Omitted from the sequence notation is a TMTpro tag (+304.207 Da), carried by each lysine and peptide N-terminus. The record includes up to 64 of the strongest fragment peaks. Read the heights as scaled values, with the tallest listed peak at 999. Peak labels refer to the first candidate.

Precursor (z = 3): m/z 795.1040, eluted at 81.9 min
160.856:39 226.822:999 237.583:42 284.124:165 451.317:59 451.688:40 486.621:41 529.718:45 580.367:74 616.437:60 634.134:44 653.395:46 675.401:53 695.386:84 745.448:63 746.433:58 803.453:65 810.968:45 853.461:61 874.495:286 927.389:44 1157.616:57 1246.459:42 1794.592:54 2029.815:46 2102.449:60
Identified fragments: 874.50 (b6); 284.12 (internal-PAD); 695.39 (y3); 580.37 (y2); 803.45 (b5); 853.46 (y5); 451.32 (y1); 746.43 (b4); 1157.62 (b9); 675.40 (b3)
Peptide: QIEAGAPADLFISADQ(+0.98)K (prob. 0.99)
Theoretical neutral mass: 2382.2928 Da; Matched intensity: 36%; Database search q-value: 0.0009

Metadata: Protein cleavage by trypsin. The peptides were measured on Orbitrap Fusion Lumos.